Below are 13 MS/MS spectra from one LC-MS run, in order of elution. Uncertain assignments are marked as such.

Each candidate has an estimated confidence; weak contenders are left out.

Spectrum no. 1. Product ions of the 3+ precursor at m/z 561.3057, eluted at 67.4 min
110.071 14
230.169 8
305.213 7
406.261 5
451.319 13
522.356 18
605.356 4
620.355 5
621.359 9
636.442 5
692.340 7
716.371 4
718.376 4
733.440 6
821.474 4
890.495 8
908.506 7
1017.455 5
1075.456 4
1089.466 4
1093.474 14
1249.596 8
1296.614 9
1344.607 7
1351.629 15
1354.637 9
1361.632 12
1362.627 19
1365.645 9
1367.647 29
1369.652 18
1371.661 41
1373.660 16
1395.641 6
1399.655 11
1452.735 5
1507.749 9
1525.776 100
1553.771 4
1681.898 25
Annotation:
intact tag 305.213
y1 451.319
b6 1017.455
precursor 1681.898
Candidate peptides:
1. [TMTpro]-NNFEGEITK[TMTpro] plus a sodium ion in place of a proton (+21.982 Da), site not determined: 35%

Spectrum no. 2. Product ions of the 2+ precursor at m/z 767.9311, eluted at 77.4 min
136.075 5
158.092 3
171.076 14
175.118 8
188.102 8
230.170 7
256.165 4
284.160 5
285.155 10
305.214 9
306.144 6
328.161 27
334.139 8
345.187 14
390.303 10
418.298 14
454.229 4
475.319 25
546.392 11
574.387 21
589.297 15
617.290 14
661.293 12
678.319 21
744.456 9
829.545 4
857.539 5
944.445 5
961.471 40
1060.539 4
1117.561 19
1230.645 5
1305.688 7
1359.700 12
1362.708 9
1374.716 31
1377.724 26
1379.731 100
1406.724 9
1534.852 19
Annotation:
imm Y 136.075
y1-NH3 158.092
internal P[Oxidation]G 171.076
y1 175.118
internal P[Oxidation]GL 284.160
intact tag 305.214
y3-NH3 328.161
internal P[Oxidation]GY 334.139
y3 345.187
a1 390.303
b1 418.298
internal P[Oxidation]GLP[Oxidation]G 454.229
b2 475.319
a3 546.392
b3 574.387
internal P[Oxidation]GLP[Oxidation]GY 617.290
y6-NH3 661.293
y6 678.319
b5 744.456
a6 829.545
b6 857.539
y9-NH3 944.445
y9 961.471
y10 1060.539
y11 1117.561
precursor 1534.852
Candidate peptides:
1. [TMTpro]-LGVP[Oxidation]GLP[Oxidation]GYP[Oxidation]GR: 75%

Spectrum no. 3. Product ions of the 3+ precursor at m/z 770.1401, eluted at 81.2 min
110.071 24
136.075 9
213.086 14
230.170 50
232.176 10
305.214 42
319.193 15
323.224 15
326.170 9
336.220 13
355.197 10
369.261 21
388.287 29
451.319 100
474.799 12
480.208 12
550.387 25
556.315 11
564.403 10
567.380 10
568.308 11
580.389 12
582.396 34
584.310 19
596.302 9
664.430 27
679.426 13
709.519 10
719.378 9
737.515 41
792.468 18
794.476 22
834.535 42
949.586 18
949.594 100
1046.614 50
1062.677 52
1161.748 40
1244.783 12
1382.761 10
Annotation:
internal PD 213.086
intact tag 305.214
internal PDI 326.170
b1++ 369.261
y1 451.319
y2 550.387
internal PN[Deamidated]GLNV 596.302
y3 664.430
a1 709.519
b1 737.515
y5 834.535
b3 949.594
y7 1046.614
b4 1062.677
b5 1161.748
b6-H2O 1244.783
Candidate peptides:
1. [TMTpro]-K[TMTpro]PDIVTPN[Deamidated]GLNVK[TMTpro]: 98%
Mods: a TMTpro tag on the N-terminus, a TMTpro tag on K1, deamidation on N8 and a TMTpro tag on K13; Monoisotopic mass: 2307.3984 Da; Protein match: Glycogen [starch] synthase, muscle (Gys1, Q9Z1E4); Position in protein: 273-285; Organism: Mus musculus; Order not fixed by the main ion series: P2-D3, P7-N8, G9-L10

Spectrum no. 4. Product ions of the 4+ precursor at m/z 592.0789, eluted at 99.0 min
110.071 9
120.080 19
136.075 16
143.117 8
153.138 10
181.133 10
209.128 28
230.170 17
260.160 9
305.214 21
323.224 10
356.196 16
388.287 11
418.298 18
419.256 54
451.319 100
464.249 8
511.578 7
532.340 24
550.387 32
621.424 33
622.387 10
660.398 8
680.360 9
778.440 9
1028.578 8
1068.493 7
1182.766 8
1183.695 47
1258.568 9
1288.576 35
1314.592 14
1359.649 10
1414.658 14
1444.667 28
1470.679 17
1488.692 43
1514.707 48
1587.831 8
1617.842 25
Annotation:
imm Y 136.075
intact tag 305.214
b1 419.256
y1 451.319
b2 532.340
y2 550.387
y3 621.424
b3 660.398
b7 1068.493
b9-H2O 1314.592
b11-H2O 1514.707
Candidate peptides:
1. [TMTpro]-NLQPGSEYTVTLVAVK[TMTpro] plus a calcium ion in place of two protons (+37.947 Da), site not determined: 40%

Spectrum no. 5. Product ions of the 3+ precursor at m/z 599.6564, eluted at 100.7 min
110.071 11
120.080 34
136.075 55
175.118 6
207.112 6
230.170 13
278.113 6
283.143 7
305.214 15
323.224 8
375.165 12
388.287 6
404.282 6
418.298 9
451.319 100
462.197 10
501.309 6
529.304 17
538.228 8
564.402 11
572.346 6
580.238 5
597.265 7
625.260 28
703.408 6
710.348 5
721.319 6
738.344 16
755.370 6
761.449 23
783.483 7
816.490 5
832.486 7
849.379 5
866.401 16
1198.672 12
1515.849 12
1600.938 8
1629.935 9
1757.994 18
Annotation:
imm F 120.080
imm Y 136.075
internal YN 278.113
intact tag 305.214
internal PYN 375.165
y1 451.319
b4 462.197
internal PYNY 538.228
a5 597.265
b5 625.260
a6 710.348
b6-NH3 721.319
b6 738.344
y3 761.449
y4 832.486
b7-NH3 849.379
b7 866.401
Candidate peptides:
1. SPYNYLQVAYFK[TMTpro]: 99%
Mods: a TMTpro tag on K12; Monoisotopic mass: 1795.9470 Da; Protein match: Prolyl 3-hydroxylase 1 (P3h1, Q3V1T4); Position in protein: 147-158; Organism: Mus musculus; Order not fixed by the main ion series: S1-N4, Y10-F11

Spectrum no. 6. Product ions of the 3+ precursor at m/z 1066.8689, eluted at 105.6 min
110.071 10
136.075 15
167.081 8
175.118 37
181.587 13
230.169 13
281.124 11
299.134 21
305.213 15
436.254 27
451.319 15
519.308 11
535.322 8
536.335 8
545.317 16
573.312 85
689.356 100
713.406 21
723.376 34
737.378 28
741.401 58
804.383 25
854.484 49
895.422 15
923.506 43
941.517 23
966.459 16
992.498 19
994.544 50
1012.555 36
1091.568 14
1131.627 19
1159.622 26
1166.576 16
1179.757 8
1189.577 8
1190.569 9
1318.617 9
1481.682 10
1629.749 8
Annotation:
imm H 110.071
imm Y 136.075
y1 175.118
internal PSN-H2O 281.124
internal PSN 299.134
intact tag 305.213
b1 436.254
a2 545.317
b2 573.312
y7 689.356
a4 713.406
b4 741.401
y8 804.383
b5 854.484
b6-H2O 923.506
b6 941.517
b7-H2O 994.544
b7 1012.555
a8 1131.627
b8 1159.622
y12 1189.577
y13 1318.617
y14 1481.682
Candidate peptides:
1. [TMTpro]-MHPALSAFPSNIFYEGSLQN[Deamidated]GVTAADR: 99%
Mods: a TMTpro tag on the N-terminus and deamidation on N20; Monoisotopic mass: 3197.5776 Da; Protein match: Regulator of nonsense transcripts 1 (Upf1, Q9EPU0); Position in protein: 710-736; Organism: Mus musculus; Order not fixed by the main ion series: P3-A4, P9-F13, G16-Q19, G21-D26

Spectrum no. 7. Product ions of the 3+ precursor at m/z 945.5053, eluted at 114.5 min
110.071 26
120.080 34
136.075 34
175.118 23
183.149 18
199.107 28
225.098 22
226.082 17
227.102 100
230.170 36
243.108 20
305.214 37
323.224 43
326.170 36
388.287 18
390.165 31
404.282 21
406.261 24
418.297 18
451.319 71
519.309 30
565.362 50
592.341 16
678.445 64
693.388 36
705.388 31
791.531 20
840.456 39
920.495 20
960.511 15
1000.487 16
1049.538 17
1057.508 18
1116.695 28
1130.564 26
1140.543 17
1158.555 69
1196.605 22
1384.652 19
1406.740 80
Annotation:
imm F 120.080
imm Y 136.075
internal TP 199.107
internal PE 227.102
intact tag 305.214
internal PEV 326.170
internal PEY 390.165
b1 406.261
y1 451.319
y2 565.362
b2 592.341
y3 678.445
b3 693.388
y4 791.531
b4 840.456
b5 1000.487
b6 1057.508
y7 1116.695
a7 1130.564
b7-H2O 1140.543
b7 1158.555
b9 1384.652
Candidate peptides:
1. [TMTpro]-TWTFC[Carbamidomethyl]GTPEYVAPEVILNK[TMTpro] selected as M+1: 99%
Mods: a TMTpro tag on the N-terminus, carbamidomethylation on C5 and a TMTpro tag on K19; Monoisotopic mass: 2832.5017 Da; Protein match: cGMP-dependent protein kinase 2 (Prkg2, Q61410); Position in protein: 607-625; Organism: Mus musculus; Order not fixed by the main ion series: P8-E9, Y10-A12, P13-V15

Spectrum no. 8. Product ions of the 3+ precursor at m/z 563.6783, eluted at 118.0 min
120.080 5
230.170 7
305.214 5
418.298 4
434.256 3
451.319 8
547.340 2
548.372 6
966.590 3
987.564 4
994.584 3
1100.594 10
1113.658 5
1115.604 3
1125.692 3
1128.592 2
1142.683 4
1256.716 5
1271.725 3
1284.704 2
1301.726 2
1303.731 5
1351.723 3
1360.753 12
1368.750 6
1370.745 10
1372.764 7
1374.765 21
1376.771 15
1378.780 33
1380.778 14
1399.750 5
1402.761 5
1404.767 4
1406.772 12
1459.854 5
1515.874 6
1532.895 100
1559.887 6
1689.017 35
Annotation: none
Candidate peptides: unknown

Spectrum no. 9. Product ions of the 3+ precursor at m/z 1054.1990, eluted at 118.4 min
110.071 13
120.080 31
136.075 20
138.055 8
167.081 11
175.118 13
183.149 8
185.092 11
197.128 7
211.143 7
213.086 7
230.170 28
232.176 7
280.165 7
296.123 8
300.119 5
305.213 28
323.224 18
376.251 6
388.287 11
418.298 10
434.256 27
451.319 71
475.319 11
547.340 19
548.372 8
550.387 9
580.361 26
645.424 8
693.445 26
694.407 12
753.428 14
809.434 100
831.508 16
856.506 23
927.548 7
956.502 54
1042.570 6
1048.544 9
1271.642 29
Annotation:
imm F 120.080
imm Y 136.075
internal PS-H2O 167.081
internal PS 185.092
internal DP 213.086
internal DPS 300.119
intact tag 305.213
b1 434.256
y1 451.319
b2 547.340
y2 580.361
y3 693.445
b3 694.407
b4 809.434
y4 856.506
y5 927.548
b5 956.502
y6 1042.570
b8 1271.642
Candidate peptides:
1. [TMTpro]-ELFDFVTDPSITADNM[Oxidation]DAYLEK[TMTpro] selected as M+2: 75%
2. [TMTpro]-ELFDFVTDP[Oxidation]SITADNMDAYLEK[TMTpro] selected as M+2: 25%
Same sequence; the site is what is uncertain.
Protein match: Serine/threonine-protein kinase RIO1 (Riok1, Q922Q2); Position in protein: 379-400; Organism: Mus musculus

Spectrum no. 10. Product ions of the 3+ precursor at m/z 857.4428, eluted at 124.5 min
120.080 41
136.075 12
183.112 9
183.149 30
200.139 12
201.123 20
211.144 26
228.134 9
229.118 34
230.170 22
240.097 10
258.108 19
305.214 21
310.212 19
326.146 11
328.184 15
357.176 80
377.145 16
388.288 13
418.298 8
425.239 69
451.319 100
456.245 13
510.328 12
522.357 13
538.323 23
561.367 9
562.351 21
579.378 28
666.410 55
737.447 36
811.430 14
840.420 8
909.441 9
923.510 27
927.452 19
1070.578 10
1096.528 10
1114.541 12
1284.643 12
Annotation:
imm F 120.080
internal PI-CO 183.149
internal QV-CO 200.139
a2 201.123
internal PI 211.144
internal QV 228.134
b2 229.118
internal EQ-H2O 240.097
internal EQ 258.108
intact tag 305.214
internal VPI 310.212
internal IVD 328.184
b3 357.176
internal FND 377.145
y5-NH3++ 425.239
y1 451.319
b4 456.245
internal PIVDI 538.323
y2-H2O 561.367
y2-NH3 562.351
y2 579.378
y3 666.410
y4 737.447
y6 923.510
y7 1070.578
Candidate peptides:
1. VEQVPIVDIMFNDFGEASQK[TMTpro]: 90%
Mods: a TMTpro tag on K20; Monoisotopic mass: 2569.3059 Da; Protein match: Collagen alpha-1(V) chain (Col5a1, O88207); Position in protein: 1807-1826; Organism: Mus musculus; Order not fixed by the main ion series: V1-E2, P5-D13, G15-E16

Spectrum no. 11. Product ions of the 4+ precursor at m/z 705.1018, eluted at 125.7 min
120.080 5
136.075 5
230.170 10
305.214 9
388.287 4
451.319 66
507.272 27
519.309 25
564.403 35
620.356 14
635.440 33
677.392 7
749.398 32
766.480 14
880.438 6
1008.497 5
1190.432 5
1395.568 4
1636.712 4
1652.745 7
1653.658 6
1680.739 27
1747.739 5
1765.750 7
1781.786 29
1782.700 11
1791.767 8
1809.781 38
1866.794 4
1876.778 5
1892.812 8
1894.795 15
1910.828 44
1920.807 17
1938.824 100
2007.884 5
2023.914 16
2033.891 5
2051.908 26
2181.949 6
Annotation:
imm Y 136.075
intact tag 305.214
y1 451.319
b2 507.272
y2 564.403
b3 620.356
y3 635.440
b4 749.398
y4 766.480
b5 880.438
b6 1008.497
a11 1652.745
b11 1680.739
a12 1781.786
b12-H2O 1791.767
b12 1809.781
a13 1910.828
b13-H2O 1920.807
b13 1938.824
a14 2023.914
b14-H2O 2033.891
b14 2051.908
Candidate peptides:
1. [TMTpro]-SDLEMQYETLQEELMALK[TMTpro] + a calcium ion in place of two protons (+37.947 Da) (site open): 90%
Protein match: Keratin, type I cytoskeletal 9 (KRT9, P35527); Position in protein: 272-289; Organism: Homo sapiens

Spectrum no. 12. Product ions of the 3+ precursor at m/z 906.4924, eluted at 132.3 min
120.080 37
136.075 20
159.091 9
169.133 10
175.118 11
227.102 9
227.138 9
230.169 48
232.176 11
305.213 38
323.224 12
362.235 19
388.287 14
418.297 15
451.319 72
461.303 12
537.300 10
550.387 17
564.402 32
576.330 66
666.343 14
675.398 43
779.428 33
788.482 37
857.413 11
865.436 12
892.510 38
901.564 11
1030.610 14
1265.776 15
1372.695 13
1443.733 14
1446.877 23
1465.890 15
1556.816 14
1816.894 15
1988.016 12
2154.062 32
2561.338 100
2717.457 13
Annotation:
intact tag 305.213
b1 362.235
y1 451.319
b2 461.303
y2 564.402
b3 576.330
b4 675.398
b5 788.482
b6 901.564
b7 1030.610
y9 1372.695
y10 1443.733
y11 1556.816
y13 1816.894
b17 2154.062
precursor 2717.457
Candidate peptides:
1. [TMTpro]-GVDVIIEMLANENLSNDLK[TMTpro], carrying a sodium ion in place of a proton (+21.982 Da) at an undetermined site: 90%
Protein match: Quinone oxidoreductase (Cryz, P47199); Position in protein: 219-237; Organism: Mus musculus

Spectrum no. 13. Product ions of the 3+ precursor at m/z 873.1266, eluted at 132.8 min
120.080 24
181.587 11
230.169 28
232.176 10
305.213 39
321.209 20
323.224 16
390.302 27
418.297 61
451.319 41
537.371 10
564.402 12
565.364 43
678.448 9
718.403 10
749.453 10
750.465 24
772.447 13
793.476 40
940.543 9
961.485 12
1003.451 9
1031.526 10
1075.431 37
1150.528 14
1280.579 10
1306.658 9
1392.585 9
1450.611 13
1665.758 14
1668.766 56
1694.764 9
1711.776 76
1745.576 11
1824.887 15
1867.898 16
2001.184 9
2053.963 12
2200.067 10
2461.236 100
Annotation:
imm F 120.080
intact tag 305.213
a1 390.302
b1 418.297
y1 451.319
a2 537.371
y2 564.402
b2 565.364
b3 678.448
y4 750.465
b4 793.476
b5 940.543
y7 1031.526
y9 1306.658
y13 1824.887
b13 1867.898
b15 2053.963
y16 2200.067
Candidate peptides:
1. [TMTpro]-LFLDFLEEFQGSDGEIK[TMTpro] + a sodium ion in place of a proton (+21.982 Da) (site open): 90%
Protein match: DNA replication licensing factor MCM6 (Mcm6, P97311); Position in protein: 29-45; Organism: Mus musculus

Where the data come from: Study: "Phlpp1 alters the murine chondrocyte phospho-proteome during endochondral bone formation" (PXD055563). Sample organism: Mus musculus. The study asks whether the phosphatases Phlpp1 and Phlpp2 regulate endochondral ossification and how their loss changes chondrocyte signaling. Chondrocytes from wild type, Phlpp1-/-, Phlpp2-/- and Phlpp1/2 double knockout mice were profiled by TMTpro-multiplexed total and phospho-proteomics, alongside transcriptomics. Sample details: material: chondrocytes; extract: total protein (unenriched); fraction: 11. The digesting enzyme was trypsin. Note that the instrument was Orbitrap Fusion Lumos.